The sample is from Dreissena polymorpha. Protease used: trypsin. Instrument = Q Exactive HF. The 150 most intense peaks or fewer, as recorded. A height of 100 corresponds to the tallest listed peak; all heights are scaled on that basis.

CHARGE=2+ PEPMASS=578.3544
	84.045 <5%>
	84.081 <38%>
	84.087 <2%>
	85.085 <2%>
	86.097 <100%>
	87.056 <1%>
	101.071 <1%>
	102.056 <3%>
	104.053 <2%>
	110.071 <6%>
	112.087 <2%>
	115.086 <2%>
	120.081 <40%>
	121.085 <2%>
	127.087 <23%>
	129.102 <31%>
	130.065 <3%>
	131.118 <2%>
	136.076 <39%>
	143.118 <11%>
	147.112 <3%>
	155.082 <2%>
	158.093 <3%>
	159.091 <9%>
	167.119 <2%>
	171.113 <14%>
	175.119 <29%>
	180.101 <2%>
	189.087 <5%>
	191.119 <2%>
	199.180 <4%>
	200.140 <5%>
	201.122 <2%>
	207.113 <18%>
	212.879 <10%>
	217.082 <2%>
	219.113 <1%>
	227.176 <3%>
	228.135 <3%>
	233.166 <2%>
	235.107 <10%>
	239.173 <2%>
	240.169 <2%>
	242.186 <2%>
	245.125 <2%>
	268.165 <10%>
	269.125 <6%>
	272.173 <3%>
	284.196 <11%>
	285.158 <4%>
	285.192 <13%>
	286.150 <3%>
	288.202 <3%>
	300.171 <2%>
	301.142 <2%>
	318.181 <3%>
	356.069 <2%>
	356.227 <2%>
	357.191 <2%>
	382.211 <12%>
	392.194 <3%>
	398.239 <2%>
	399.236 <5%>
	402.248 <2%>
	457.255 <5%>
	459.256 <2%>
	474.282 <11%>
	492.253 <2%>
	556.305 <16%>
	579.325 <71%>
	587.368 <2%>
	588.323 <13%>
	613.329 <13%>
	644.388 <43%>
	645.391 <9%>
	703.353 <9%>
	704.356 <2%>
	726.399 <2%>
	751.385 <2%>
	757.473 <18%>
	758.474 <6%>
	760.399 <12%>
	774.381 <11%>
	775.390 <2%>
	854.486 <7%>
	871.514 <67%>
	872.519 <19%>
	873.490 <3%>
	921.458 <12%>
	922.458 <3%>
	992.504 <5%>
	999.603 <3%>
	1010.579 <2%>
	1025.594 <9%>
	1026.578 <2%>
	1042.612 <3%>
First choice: IK(+43.01)NIGIWLR
Confidence: 0.90
Mods: carbamylation on K2
Molecular formula: C54H90N16O12
Theoretical neutral mass: 1154.6924 Da
Mass error: +1.6 ppm
Intensity explained: 48%
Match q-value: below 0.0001
Source protein: 60S ribosomal protein L18a (DPMN_117837, A0A9D4GGG1)
Neutral mass: 1154.694 Da
Stretches of unproven order: none
Peak assignments: 175.119: y1 | 288.202: y2 | 474.282: y3 | 587.368: y4 | 644.388: y5 | 757.473: y6 | 871.514: y7 | 1042.612: y8 | 285.192: b2 | 399.236: b3 | 158.093: y1-NH3 | 457.255: y3-NH3 | 854.486: y7-NH3 | 1025.594: y8-NH3 | 268.165: b2-NH3 | 382.211: b3-NH3 | 143.118: internal-IG-CO | 171.113: internal-IG | 200.140: internal-NI-CO | 228.135: internal-NI | 284.196: internal-IGI | 285.158: internal-NIG | 286.150: internal-K(+43.01)N | 300.171: internal-IW | 357.191: internal-GIW | 398.239: internal-NIGI | 86.097: immonium L/I | 87.056: immonium N | 112.087: immonium R-NH3 | 159.091: immonium W | 645.391: y5 M+1 | 758.474: y6 M+1 | 872.519: y7 M+1